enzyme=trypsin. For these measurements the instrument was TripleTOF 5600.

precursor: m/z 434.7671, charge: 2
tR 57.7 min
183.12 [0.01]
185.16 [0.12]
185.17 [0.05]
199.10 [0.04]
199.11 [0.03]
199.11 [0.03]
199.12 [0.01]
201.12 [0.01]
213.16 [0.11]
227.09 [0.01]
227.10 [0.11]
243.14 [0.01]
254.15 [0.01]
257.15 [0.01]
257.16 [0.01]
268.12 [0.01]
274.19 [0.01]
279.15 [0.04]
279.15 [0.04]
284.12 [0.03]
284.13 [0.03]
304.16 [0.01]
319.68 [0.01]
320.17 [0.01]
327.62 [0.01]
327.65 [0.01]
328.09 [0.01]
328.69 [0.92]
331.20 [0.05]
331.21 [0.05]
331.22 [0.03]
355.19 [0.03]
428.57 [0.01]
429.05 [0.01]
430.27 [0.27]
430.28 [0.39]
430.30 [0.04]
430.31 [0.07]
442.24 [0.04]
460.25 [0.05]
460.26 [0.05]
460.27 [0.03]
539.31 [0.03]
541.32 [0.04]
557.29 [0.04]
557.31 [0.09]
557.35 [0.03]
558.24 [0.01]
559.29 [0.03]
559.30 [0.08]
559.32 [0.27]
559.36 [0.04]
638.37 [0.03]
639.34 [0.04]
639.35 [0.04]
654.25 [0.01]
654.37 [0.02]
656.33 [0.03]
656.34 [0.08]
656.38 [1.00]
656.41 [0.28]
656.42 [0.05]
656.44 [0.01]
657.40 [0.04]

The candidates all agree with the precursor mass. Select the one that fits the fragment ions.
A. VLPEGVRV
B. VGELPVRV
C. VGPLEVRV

VLPEGVRV, labeled A. Matched b and y ions: 6 for A, 1 for B and 2 for C.

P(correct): 95%
Fragment assignments: 185.16 -> a2, 199.11 -> internal PE-CO, 213.16 -> b2, 227.10 -> internal PE, 274.19 -> y2, 284.12 -> internal PEG, 319.68 -> y6-H2O(2+), 328.69 -> y6(2+), 430.28 -> y4, 442.24 -> internal EGVR, 559.32 -> y5, 638.37 -> y6-H2O, 639.34 -> y6-NH3, 656.38 -> y6